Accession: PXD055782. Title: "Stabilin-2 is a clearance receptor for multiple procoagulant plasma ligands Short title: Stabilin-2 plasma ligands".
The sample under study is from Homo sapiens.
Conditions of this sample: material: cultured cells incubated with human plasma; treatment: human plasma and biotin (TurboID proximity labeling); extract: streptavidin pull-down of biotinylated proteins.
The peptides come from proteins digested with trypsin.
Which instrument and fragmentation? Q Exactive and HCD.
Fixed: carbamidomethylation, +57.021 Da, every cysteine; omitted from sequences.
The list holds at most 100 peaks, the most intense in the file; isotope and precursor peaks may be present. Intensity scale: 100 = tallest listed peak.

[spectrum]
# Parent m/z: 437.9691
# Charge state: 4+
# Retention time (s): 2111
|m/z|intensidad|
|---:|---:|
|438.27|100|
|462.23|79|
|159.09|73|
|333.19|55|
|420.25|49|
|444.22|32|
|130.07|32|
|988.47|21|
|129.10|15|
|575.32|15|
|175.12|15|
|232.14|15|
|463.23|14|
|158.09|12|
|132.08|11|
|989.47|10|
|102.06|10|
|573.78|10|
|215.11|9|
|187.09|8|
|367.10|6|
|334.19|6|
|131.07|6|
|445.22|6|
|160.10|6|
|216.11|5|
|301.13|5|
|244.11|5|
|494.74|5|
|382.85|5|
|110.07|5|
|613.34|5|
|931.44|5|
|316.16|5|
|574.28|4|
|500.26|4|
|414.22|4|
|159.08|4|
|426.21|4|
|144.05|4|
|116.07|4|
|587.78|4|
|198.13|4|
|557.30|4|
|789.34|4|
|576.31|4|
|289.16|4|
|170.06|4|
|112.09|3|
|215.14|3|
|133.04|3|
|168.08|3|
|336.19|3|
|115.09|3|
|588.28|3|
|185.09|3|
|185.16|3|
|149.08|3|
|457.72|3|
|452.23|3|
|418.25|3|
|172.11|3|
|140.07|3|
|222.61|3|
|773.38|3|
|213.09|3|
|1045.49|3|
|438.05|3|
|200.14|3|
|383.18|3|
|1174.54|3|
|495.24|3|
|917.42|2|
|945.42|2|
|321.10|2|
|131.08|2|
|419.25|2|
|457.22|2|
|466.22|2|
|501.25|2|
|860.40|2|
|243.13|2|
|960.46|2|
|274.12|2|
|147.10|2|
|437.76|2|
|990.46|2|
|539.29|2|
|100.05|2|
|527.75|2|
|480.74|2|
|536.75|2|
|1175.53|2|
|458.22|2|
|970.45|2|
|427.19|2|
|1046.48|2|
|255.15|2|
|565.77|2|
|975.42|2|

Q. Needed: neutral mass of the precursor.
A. In daltons, 1747.847, from (m/z − 1.00728) × 4.

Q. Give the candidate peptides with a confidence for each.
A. {"AKYHLCSAGWLETGR": "99%"}

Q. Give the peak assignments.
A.
462.23	y4
159.09	imm(W)
333.19	y3
444.22	y4-H2O
988.47	b9
575.32	y5
175.12	y1
232.14	y2
463.23	y4+i
158.09	y1-NH3
989.47	b9+i
102.06	imm(E)
215.11	y2-NH3
334.19	y3+i
445.22	y4-H2O+i
160.10	imm(W)+i
216.11	int. GW-CO
301.13	int. YH
244.11	int. GW
494.74	b9^2
110.07	imm(H)
613.34	b5
931.44	b8
316.16	y3-NH3
500.26	b4
414.22	int. YHL
159.08	int. SA
587.78	b10^2
557.30	y5-H2O
576.31	y5+i
112.09	imm(R-NH3)
215.14	int. LE-CO
133.04	imm(C(cam))
588.28	b10^2+i
222.61	y4-H2O^2
773.38	b6
200.14	b2
1174.54	b10
495.24	b9^2+i
131.08	int. SA-CO
457.22	b8-H2O^2
466.22	b8^2
243.13	int. LE
274.12	int. LC
990.46	b9+2i
1175.53	b10+i
970.45	b9-H2O

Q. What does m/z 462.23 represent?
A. At m/z 462.23 the ion is y4, which denotes the last 4 residues (ETGR), charge 1+.